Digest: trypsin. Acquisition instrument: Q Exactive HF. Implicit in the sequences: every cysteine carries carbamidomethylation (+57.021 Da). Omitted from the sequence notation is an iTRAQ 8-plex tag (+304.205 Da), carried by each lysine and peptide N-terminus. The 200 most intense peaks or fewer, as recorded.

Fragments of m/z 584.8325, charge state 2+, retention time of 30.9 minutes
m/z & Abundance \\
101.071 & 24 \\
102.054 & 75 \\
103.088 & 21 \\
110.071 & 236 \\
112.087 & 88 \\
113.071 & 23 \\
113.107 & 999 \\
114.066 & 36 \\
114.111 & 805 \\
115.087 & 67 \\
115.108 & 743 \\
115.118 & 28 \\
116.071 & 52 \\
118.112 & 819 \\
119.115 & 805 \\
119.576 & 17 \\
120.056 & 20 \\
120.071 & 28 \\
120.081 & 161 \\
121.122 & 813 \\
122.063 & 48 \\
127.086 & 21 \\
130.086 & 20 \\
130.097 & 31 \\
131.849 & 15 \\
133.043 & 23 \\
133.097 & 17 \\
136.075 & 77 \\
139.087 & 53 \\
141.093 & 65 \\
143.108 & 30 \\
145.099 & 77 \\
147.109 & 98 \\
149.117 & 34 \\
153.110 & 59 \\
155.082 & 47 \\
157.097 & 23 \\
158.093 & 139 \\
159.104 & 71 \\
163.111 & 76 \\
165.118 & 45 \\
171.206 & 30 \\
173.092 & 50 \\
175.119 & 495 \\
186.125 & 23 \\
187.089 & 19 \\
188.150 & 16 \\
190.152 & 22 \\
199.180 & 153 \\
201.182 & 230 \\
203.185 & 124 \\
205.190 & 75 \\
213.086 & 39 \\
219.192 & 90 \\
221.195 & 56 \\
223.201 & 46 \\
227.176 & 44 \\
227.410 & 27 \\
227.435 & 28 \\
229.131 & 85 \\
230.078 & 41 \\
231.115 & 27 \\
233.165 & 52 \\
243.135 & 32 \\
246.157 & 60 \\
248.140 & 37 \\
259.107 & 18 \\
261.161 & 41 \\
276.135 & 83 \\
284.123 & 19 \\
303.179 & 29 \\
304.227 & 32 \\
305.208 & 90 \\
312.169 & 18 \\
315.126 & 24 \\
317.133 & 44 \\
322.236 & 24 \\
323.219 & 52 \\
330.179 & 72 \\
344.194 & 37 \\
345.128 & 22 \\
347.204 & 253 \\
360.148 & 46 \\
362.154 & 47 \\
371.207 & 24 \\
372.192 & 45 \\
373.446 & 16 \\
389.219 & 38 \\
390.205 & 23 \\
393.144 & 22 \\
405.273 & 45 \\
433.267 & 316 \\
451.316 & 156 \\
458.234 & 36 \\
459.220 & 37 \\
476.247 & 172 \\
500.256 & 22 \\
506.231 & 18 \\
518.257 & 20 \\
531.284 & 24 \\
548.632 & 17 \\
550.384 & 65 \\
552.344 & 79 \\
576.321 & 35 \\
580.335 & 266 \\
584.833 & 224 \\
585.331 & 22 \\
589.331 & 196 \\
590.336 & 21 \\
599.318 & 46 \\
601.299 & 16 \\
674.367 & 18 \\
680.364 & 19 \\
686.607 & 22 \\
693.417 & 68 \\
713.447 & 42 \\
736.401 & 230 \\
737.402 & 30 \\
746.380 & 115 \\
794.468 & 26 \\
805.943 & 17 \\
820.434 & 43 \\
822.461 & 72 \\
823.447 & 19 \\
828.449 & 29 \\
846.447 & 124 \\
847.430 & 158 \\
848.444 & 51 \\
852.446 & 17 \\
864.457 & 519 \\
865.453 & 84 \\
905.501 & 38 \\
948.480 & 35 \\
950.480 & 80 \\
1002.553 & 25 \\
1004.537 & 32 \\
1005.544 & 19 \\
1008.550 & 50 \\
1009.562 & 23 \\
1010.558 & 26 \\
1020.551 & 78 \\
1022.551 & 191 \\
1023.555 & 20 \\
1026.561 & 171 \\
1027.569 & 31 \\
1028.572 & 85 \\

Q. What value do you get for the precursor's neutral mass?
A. With 1.00728 as the proton mass, (m/z − 1.00728) × 2 = 1167.650 Da.

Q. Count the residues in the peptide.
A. 7 amino acid residues.

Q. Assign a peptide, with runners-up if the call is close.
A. QFIETAR, 99%

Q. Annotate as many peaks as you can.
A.
reporter ion: 113.107
reporter ion: 118.112
reporter ion: 121.122
reporter ion: 114.111
reporter ion: 119.115
reporter ion: 115.108
y1+: 175.119
b1+: 433.267
b2+: 580.335
y3+: 347.204
y6+: 736.401
prec++: 584.833
y5+: 589.331
y4+: 476.247
y1-NH3+: 158.093
imm. R-NH3: 112.087
y2-NH3+: 229.131
a2+: 552.344
imm. E: 102.054
b4+: 822.461
y3-NH3+: 330.179
b3+: 693.417
y2+: 246.157
internal FIE-H2O: 372.192
a1+: 405.273
b5-H2O+: 905.501
y4-NH3+: 459.220
y4-H2O+: 458.234
prec-NH3++: 576.321
y6+ M+1: 737.402
reporter ion: 115.118
a4+: 794.468
imm. Q: 101.071
internal FIE: 390.205
prec++ M+1: 585.331
y5+ M+1: 590.336